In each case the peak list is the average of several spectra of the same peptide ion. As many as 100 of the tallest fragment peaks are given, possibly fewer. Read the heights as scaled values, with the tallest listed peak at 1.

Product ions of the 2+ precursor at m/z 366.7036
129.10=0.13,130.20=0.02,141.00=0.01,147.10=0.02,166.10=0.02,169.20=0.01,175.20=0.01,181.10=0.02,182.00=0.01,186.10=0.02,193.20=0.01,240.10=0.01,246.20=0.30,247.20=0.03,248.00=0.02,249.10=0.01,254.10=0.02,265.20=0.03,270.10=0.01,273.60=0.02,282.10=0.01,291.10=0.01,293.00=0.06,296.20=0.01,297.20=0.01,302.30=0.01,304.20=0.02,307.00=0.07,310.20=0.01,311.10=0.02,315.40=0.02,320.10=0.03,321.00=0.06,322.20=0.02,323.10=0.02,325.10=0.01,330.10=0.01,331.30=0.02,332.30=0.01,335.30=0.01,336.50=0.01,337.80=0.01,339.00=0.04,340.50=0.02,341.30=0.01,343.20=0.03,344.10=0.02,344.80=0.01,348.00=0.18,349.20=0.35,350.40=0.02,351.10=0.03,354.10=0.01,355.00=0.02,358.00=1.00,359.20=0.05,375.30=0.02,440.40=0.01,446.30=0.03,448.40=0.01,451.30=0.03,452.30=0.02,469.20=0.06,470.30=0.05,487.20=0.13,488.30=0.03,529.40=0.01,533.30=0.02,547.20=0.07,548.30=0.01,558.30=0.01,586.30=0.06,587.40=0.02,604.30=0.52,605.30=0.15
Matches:
1. KGTAEAR (confidence 99%)
PTMs: none; Formula: C29H53N11O11; Monoisotopic mass: 731.3926 Da; Explained intensity: 56%; Backbone bonds with an ion: 4 of 6
Identified fragments:
* 358.00 = prec-H2O++
* 604.30 = y6
* 246.20 = y2
* 605.30 = y6 isotope
* 487.20 = b5
* 547.20 = y5
* 469.20 = b5-H2O
* 586.30 = y6-H2O
* 488.30 = b5 isotope
* 446.30 = y4
* 186.10 = b2
* 548.30 = y5 isotope

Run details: The sample material stems from Schizosaccharomyces pombe. Spectra were acquired by CID fragmentation. The fragment scans are low resolution (about ±0.5 m/z).